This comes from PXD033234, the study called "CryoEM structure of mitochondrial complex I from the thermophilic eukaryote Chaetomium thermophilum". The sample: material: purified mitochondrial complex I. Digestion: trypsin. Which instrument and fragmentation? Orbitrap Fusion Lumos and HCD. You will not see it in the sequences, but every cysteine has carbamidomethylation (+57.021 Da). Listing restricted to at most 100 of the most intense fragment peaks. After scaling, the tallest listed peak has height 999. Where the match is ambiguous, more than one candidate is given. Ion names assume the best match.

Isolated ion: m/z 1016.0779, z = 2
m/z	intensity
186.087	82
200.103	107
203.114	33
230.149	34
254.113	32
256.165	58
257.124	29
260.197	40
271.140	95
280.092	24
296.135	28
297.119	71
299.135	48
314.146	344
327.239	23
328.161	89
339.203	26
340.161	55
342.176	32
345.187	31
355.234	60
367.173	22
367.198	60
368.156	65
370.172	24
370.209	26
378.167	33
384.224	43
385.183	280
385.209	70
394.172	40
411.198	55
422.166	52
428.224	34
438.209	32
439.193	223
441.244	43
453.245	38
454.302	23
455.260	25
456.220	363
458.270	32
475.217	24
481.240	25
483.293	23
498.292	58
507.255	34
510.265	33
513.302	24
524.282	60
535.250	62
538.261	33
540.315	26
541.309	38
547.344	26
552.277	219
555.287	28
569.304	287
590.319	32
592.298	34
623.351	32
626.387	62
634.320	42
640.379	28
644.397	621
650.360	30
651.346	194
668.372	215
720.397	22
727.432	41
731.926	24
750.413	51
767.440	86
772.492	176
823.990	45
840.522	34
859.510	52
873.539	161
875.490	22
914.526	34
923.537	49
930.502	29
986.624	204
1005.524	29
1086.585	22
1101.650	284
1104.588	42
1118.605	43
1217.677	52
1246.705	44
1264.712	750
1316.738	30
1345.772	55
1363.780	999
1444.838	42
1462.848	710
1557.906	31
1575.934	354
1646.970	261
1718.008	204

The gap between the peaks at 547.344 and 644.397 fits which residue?
That is a gap of 97.053, so it matches proline (P) (residue mass 97.053).

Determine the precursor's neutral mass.
Subtract 1.00728 from the m/z and multiply the result by 2: 2030.141 Da.

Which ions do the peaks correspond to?
260.197 = y2+ +IK, 547.344 = y5+ +SSL, 644.397 = y6+ +P, 772.492 = y7+ +K, 873.539 = y8+ +T, 986.624 = y9+ +L, 1101.650 = y10+ +D, 1264.712 = y11+ +Y, 1363.780 = y12+ +V, 1462.848 = y13+ +V, 731.926 = y13++, 1575.934 = y14+ +L, 1646.970 = y15+ +A, 823.990 = y15++, 1718.008 = y16+ +A, 859.510 = y16++, 923.537 = y17++ +Q, 186.087 = b2+ +NA, 314.146 = b3+ +Q, 385.183 = b4+ +A, 456.220 = b5+ +A, 569.304 = b6+ +L, 668.372 = b7+ +V, 767.440 = b8+ +V, 930.502 = b9+ +Y, 626.387 = y6-H2O+, 1246.705 = y11-H2O+, 1345.772 = y12-H2O+, 1444.838 = y13-H2O+, 914.526 = y17-H2O++, 296.135 = b3-H2O+, 297.119 = b3-NH3+, 367.173 = b4-H2O+, 368.156 = b4-NH3+, 438.209 = b5-H2O+, 439.193 = b5-NH3+, 552.277 = b6-NH3+, 650.360 = b7-H2O+, 651.346 = b7-NH3+, 750.413 = b8-NH3+, 428.224 = a5+, 541.309 = a6+, 640.379 = a7+, 200.103 = AQ internal, 230.149 = TK internal, 256.165 = AAL internal, 271.140 = AQA internal, 342.176 = AQAA internal, 355.234 = AALV internal, 378.167 = VYD internal, 384.224 = QAAL internal, 385.209 = PSSL internal, 498.292 = PSSLI internal

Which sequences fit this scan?
NAQAALVVYDLTKPSSLIK (99%)

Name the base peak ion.
m/z 1363.780: y12+, the last 12 residues (VYDLTKPSSLIK), charge 1+.

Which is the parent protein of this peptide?
Vacuolar protein sorting-associated protein 21-like protein (CTHT_0070620, G0SHN0, Chaetomium thermophilum), residues 84 to 102.

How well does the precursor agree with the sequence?
0.0 ppm, based on a calculated m/z of 1016.0779.

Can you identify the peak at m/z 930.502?
At m/z 930.502: b9+, corresponding to the first 9 residues (NAQAALVVY), charge 1+.